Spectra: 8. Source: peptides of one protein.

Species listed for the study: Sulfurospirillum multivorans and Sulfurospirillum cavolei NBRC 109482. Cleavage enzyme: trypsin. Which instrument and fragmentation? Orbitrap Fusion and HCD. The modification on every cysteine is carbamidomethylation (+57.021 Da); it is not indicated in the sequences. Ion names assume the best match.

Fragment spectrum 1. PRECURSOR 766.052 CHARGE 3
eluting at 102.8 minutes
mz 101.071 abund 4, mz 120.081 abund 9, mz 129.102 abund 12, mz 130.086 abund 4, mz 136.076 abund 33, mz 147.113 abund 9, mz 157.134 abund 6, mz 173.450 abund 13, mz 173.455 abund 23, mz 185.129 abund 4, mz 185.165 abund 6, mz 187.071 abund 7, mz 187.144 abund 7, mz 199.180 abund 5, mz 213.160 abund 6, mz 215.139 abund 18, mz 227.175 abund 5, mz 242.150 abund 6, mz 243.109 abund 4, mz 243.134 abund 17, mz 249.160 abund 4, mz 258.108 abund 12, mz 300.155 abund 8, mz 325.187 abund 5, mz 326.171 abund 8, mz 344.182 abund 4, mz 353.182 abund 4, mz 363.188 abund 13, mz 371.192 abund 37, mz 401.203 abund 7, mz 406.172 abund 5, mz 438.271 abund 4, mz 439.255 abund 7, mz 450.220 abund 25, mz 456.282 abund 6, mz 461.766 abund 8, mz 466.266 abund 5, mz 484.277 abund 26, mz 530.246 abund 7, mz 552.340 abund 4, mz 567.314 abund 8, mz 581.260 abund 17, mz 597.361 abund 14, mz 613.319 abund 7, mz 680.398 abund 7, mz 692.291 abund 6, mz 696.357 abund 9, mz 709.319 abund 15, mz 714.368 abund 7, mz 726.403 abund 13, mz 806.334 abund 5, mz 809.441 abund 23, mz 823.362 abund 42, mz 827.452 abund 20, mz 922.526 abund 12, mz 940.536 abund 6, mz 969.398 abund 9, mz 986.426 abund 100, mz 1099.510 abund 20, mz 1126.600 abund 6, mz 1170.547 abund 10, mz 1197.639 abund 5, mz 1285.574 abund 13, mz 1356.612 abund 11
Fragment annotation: 147.113 = y1 +K; 363.188 = y3 +SE; 450.220 = y4 +S; 581.260 = y5 +M; 709.319 = y6 +Q; 823.362 = y7 +N; 986.426 = y8 +Y; 1099.510 = y9 +I; 1170.547 = y10 +A; 1285.574 = y11 +D; 1356.612 = y12 +A; 243.134 = b2 +IE; 371.192 = b3 +Q; 484.277 = b4 +I; 597.361 = b5 +I; 726.403 = b6 +E; 827.452 = b7 +T; 940.536 = b8 +I; 1126.600 = b10 +AD; 1197.639 = b11 +A; 129.102 = y1-H2O; 130.086 = y1-NH3; 692.291 = y6-NH3; 806.334 = y7-NH3; 969.398 = y8-NH3; 353.182 = b3-H2O; 466.266 = b4-H2O; 809.441 = b7-H2O; 922.526 = b8-H2O; 215.139 = a2; 456.282 = a4; 157.134 = int. IA-CO; 185.129 = int. IA; 187.071 = int. AD; 199.180 = int. II-CO; 227.175 = int. II; 242.150 = int. QI; 243.109 = int. NQ; 258.108 = int. EQ; 300.155 = int. IAD; 326.171 = int. IET-H2O; 344.182 = int. IET; 401.203 = int. TIAD; 406.172 = int. YNQ; 101.071 = imm Q; 136.076 = imm Y
Proposed sequence: IEQIIETIADAIYNQMSSEK (confidence 0.99)

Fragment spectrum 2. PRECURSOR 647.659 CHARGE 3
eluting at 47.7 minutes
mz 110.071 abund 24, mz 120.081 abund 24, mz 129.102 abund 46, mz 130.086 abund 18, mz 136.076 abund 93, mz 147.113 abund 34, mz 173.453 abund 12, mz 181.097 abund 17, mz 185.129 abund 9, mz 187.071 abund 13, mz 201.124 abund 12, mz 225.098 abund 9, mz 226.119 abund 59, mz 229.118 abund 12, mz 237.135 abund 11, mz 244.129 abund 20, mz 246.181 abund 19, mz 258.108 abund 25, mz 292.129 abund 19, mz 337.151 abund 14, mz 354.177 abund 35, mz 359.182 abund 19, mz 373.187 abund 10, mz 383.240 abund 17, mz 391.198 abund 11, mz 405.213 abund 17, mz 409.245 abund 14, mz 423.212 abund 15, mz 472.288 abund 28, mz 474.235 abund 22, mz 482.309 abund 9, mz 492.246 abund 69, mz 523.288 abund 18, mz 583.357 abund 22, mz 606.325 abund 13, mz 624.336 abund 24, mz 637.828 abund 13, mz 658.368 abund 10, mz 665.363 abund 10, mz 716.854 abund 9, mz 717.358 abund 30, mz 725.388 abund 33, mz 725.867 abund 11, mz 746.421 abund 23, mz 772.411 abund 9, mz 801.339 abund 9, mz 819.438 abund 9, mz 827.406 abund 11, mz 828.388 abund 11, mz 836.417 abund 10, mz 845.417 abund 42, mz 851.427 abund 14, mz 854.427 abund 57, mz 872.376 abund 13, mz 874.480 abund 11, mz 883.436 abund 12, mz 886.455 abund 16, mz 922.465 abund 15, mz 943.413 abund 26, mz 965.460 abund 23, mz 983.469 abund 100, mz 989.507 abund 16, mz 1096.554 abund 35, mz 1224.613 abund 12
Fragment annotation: 147.113 = y1 +K; 246.181 = y2 +V; 409.245 = y3 +Y; 523.288 = y4 +N; 624.336 = y5 +T; 725.388 = y6 +T; 854.427 = y7 +E; 983.469 = y8 +E; 1096.554 = y9 +I; 1224.613 = y10 +Q; 244.129 = b2 +DK; 391.198 = b3 +F; 492.246 = b4 +T; 717.358 = b6 +PQ; 359.182 = b6++; 845.417 = b7 +Q; 423.212 = b7++; 129.102 = y1-H2O; 130.086 = y1-NH3; 606.325 = y5-H2O; 836.417 = y7-H2O; 965.460 = y8-H2O; 716.854 = y12-NH3++; 226.119 = b2-H2O; 373.187 = b3-H2O; 474.235 = b4-H2O; 827.406 = b7-H2O; 828.388 = b7-NH3; 354.177 = int. PQQ; 120.081 = imm F; 136.076 = imm Y
Proposed sequence: DKFTPQQIEETTNYVK (confidence 0.99)
Probable second peptide in the scan: AATYNNWPSLR/2 at m/z 646.82, with 472.288 = y4; 658.368 = y5; 772.411 = y6; 886.455 = y7

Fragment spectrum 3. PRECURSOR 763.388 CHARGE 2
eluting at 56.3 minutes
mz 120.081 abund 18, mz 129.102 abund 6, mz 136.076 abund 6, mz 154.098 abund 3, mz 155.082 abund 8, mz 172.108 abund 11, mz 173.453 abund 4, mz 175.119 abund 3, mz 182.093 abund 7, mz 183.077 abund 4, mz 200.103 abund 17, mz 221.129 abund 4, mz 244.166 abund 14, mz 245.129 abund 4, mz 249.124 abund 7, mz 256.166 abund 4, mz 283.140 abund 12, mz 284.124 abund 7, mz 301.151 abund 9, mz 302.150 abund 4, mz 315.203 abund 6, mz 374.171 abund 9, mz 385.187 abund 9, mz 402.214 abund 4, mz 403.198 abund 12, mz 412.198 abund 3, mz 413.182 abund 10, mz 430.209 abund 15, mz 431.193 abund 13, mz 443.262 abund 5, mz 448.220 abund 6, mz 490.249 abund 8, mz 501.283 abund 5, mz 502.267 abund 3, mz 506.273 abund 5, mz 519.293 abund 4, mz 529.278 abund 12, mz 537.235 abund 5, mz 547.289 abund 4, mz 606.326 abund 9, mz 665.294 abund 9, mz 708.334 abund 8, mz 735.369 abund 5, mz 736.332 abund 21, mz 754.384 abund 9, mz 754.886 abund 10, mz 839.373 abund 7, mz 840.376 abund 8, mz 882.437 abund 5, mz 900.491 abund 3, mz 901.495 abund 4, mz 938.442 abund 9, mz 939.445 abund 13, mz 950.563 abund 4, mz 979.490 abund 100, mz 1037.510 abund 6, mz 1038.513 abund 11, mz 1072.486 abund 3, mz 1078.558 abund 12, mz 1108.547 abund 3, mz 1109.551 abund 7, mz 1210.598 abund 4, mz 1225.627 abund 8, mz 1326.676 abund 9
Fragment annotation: 244.166 = y2 +PK; 315.203 = y3 +A; 443.262 = y4 +Q; 606.326 = y5 +Y; 735.369 = y6 +E; 882.437 = y7 +F; 979.490 = y8 +P; 490.249 = y8++; 1078.558 = y9 +V; 1225.627 = y10 +F; 1326.676 = y11 +T; 200.103 = b2 +QA; 301.151 = b3 +T; 448.220 = b4 +F; 547.289 = b5 +V; 129.102 = y1-H2O; 182.093 = b2-H2O; 183.077 = b2-NH3; 283.140 = b3-H2O; 284.124 = b3-NH3; 430.209 = b4-H2O; 431.193 = b4-NH3; 529.278 = b5-H2O; 172.108 = a2; 519.293 = a5; 754.384 = precursor-H2O++; 221.129 = int. TF-CO; 245.129 = int. PF; 249.124 = int. TF; 374.171 = int. PFE; 537.235 = int. PFEY; 665.294 = int. PFEYQ; 736.332 = int. PFEYQA; 120.081 = imm F; 136.076 = imm Y; 754.886 = precursor-H2O++ isotope
Proposed sequence: QATFVPFEYQAPK (confidence 0.99)
Probable second peptide in the scan: GGVTTAVVMSDFSPR/2 at m/z 762.38, with 175.119 = y1; 506.273 = y4; 708.334 = y6; 839.373 = y7; 938.442 = y8; 1037.510 = y9; 1108.547 = y10

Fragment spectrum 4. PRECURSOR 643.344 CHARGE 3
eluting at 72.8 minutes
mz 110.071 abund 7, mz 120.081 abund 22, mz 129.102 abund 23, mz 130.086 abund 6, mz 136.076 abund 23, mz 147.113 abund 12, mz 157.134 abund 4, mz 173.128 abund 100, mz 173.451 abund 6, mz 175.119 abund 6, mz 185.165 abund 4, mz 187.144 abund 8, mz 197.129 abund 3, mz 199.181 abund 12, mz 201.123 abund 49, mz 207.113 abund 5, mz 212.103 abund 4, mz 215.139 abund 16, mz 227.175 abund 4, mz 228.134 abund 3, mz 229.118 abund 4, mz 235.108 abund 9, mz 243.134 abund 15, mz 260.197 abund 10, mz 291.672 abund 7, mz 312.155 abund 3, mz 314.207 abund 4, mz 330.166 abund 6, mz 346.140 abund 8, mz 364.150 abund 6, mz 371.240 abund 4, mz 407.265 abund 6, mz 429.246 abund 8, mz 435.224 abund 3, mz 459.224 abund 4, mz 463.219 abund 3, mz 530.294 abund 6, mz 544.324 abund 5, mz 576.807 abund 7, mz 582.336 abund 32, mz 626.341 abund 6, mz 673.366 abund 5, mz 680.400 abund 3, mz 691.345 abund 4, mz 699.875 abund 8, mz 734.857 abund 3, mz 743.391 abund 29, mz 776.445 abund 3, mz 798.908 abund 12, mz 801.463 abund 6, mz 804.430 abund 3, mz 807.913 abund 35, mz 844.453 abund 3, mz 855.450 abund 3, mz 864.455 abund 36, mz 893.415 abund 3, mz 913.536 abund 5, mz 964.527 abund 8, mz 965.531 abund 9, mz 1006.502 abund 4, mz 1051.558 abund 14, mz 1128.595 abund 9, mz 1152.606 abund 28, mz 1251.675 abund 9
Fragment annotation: 147.113 = y1 +K; 260.197 = y2 +L; 407.265 = y3 +F; 544.324 = y4 +H; 673.366 = y5 +E; 801.463 = y6 +K; 964.527 = y7 +Y; 1051.558 = y8 +S; 1152.606 = y9 +T; 576.807 = y9++; 1251.675 = y10 +V; 626.341 = y10++; 699.875 = y11++ +F; 743.391 = y12++ +S; 807.913 = y13++ +E; 864.455 = y14++ +I; 201.123 = b2 +SL; 314.207 = b3 +I; 129.102 = y1-H2O; 130.086 = y1-NH3; 798.908 = y13-H2O++; 855.450 = y14-H2O++; 173.128 = a2; 199.181 = int. LI-CO; 207.113 = int. SF-CO; 215.139 = int. IE-CO; 227.175 = int. LI; 235.108 = int. SF; 243.134 = int. IE; 312.155 = int. IES-H2O; 330.166 = int. IES; 346.140 = int. ESF-H2O; 364.150 = int. ESF; 435.224 = int. SFVT; 463.219 = int. ESFV; 110.071 = imm H; 120.081 = imm F; 136.076 = imm Y; 965.531 = y7 isotope
Proposed sequence: SLIESFVTSYKEHFLK (confidence 0.99)

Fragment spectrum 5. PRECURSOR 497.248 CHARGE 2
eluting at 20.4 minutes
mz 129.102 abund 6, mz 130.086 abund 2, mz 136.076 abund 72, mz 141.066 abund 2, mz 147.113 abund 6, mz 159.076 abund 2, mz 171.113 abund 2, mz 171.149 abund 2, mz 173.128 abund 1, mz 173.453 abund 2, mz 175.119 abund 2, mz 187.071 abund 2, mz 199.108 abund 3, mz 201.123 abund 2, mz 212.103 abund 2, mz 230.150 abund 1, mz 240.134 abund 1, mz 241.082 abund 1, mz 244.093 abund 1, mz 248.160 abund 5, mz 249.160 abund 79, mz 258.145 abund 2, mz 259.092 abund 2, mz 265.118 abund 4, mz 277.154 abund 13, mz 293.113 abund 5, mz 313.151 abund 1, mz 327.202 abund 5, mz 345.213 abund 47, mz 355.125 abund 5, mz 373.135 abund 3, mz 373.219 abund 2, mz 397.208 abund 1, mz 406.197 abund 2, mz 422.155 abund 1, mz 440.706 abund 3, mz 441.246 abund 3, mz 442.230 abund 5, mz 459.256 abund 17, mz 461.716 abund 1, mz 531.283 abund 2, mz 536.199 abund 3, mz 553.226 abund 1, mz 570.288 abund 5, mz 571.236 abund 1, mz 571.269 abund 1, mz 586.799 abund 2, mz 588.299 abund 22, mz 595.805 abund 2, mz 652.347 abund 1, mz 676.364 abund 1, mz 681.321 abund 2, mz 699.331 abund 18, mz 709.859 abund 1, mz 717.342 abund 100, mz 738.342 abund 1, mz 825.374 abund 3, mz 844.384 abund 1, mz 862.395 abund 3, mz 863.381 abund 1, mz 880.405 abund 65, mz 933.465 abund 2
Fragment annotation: 147.113 = y1 +K; 248.160 = y2 +T; 345.213 = y3 +P; 459.256 = y4 +N; 588.299 = y5 +E; 717.342 = y6 +E; 880.405 = y7 +Y; 440.706 = y7++; 277.154 = b2 +LY; 406.197 = b3 +E; 129.102 = y1-H2O; 130.086 = y1-NH3; 230.150 = y2-H2O; 327.202 = y3-H2O; 441.246 = y4-H2O; 442.230 = y4-NH3; 570.288 = y5-H2O; 571.269 = y5-NH3; 699.331 = y6-H2O; 862.395 = y7-H2O; 863.381 = y7-NH3; 249.160 = a2; 171.113 = int. PT-CO; 199.108 = int. PT; 212.103 = int. NP; 241.082 = int. EE-H2O; 244.093 = int. EN; 259.092 = int. EE; 265.118 = int. YE-CO; 293.113 = int. YE; 313.151 = int. NPT; 355.125 = int. EEN-H2O; 373.135 = int. EEN; 422.155 = int. YEE; 536.199 = int. YEEN; 136.076 = imm Y
Proposed sequence: LYEENPTK (confidence 0.99)

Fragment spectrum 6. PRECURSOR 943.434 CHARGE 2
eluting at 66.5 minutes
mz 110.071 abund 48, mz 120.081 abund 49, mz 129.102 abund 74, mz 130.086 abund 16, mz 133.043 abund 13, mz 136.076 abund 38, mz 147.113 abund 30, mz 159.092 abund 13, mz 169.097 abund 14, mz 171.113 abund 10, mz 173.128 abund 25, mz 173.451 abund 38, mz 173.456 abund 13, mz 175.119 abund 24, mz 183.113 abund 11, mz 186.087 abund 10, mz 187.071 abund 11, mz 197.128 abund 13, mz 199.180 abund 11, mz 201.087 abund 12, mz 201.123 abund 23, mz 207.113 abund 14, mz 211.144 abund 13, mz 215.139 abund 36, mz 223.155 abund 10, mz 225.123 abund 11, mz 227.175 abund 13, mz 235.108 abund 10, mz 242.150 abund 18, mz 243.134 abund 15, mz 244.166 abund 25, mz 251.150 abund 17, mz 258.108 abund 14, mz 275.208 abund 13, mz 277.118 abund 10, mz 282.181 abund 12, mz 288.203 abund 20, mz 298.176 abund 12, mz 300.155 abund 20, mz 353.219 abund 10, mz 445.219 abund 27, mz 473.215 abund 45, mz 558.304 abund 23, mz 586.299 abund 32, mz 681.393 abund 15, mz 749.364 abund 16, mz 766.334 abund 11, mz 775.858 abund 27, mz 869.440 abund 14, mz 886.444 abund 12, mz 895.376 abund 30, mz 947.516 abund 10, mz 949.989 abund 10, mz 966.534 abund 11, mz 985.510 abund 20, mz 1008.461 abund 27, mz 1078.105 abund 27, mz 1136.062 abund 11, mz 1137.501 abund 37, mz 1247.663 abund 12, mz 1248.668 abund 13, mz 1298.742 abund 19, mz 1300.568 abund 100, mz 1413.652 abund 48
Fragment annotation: 175.119 = y1 +R; 766.334 = y6; 895.376 = y7 +E; 1008.461 = y8 +L; 1137.501 = y9 +E; 1300.568 = y10 +Y; 1413.652 = y11 +L; 775.858 = y12++ +H; 473.215 = b4; 586.299 = b5 +L; 749.364 = b6 +Y; 445.219 = a4; 558.304 = a5; 110.071 = imm H; 120.081 = imm F; 136.076 = imm Y
Proposed sequence: TSFHLYELENMMNTR (confidence 0.99)

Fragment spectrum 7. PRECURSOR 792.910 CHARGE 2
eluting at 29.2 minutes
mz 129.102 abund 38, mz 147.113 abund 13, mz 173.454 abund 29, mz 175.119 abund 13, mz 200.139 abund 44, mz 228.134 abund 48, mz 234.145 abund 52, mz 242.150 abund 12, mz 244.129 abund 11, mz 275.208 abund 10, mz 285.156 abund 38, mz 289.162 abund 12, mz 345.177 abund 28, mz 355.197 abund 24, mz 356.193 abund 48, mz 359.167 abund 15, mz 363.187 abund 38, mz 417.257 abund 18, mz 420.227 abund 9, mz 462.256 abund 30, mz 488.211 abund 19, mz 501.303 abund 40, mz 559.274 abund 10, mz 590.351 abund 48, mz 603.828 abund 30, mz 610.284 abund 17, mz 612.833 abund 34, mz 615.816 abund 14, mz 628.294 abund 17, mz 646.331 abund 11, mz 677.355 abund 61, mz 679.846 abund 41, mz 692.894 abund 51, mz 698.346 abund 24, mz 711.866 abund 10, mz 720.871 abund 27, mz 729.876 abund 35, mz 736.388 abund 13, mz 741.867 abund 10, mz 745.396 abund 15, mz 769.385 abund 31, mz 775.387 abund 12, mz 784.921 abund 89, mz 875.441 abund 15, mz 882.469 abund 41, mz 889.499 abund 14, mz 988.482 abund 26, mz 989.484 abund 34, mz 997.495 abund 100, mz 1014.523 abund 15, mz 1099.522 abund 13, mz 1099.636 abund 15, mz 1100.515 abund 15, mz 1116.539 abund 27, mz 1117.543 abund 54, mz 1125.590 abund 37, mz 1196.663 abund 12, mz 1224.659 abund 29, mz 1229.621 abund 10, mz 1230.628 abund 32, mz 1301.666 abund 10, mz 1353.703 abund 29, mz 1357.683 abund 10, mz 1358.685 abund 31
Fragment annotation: 175.119 = y1 +R; 289.162 = y2 +N; 417.257 = y3 +K; 646.331 = y5 +ND; 745.396 = y6 +V; 988.482 = y8 +NE; 1116.539 = y9 +Q; 1229.621 = y10 +I; 1357.683 = y12 +GA; 228.134 = b2 +NL; 285.156 = b3 +G; 356.193 = b4 +A; 1099.522 = y9-NH3; 200.139 = a2
Proposed sequence: NLGAIQNEVNDKNR (confidence 0.99)

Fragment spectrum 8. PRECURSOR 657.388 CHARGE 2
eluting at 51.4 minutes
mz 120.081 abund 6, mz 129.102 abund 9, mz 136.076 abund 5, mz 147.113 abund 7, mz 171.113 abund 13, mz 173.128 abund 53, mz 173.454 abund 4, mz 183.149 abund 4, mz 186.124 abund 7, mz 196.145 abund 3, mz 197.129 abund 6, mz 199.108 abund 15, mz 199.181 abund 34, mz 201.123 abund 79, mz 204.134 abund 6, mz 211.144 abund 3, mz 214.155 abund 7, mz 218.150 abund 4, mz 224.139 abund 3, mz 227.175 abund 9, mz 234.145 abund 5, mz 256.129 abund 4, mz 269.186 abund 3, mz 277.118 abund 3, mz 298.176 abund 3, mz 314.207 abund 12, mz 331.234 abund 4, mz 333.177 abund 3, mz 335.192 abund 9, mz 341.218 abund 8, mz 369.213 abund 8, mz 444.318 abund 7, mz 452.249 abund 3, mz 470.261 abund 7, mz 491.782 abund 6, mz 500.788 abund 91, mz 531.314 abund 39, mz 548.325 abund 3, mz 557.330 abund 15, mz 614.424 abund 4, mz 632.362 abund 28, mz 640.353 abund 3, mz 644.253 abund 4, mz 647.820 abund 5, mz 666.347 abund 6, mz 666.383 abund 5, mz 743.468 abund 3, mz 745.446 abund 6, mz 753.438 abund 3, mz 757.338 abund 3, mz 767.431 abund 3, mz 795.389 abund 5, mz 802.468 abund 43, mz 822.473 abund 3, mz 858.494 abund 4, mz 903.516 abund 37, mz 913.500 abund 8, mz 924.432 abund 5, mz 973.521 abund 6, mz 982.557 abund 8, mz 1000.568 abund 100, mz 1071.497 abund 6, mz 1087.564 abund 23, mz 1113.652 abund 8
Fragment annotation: 147.113 = y1 +K; 234.145 = y2 +S; 335.192 = y3 +T; 531.314 = y5 +PV; 632.362 = y6 +T; 745.446 = y7 +I; 802.468 = y8 +G; 903.516 = y9 +T; 1000.568 = y10 +P; 500.788 = y10++; 1113.652 = y11 +L; 557.330 = y11++; 201.123 = b2 +SI; 314.207 = b3 +L; 129.102 = y1-H2O; 982.557 = y10-H2O; 491.782 = y10-H2O++; 548.325 = y11-H2O++; 173.128 = a2; 171.113 = int. GI; 183.149 = int. LP-CO; 197.129 = int. PV; 199.108 = int. PT; 211.144 = int. LP; 256.129 = int. PTG; 298.176 = int. TPV; 369.213 = int. LPTG; 470.261 = int. PTGIT
Proposed sequence: SILPTGITPVTSK (confidence 0.99)
Probable second peptide in the scan: LINDDEAVLLAK/2 at m/z 657.37, with 218.150 = y2; 227.175 = b2; 331.234 = y3; 341.218 = b3; 444.318 = y4; 614.424 = y6; 743.468 = y7; 858.494 = y8; 973.521 = y9; 1087.564 = y10

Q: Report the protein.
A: Dynamin-like domain-containing protein (SMUL_0554, A0AA86AJT5, Sulfurospirillum multivorans).

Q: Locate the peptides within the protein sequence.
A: SLIESFVTSYKEHFLK (2-17), SILPTGITPVTSK (86-98), DKFTPQQIEETTNYVK (221-236), IEQIIETIADAIYNQMSSEK (405-424), QATFVPFEYQAPK (439-451), NLGAIQNEVNDKNR (478-491), LYEENPTK (588-595), TSFHLYELENMMNTR (612-626).

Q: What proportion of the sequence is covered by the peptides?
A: 115/674 residues (17%).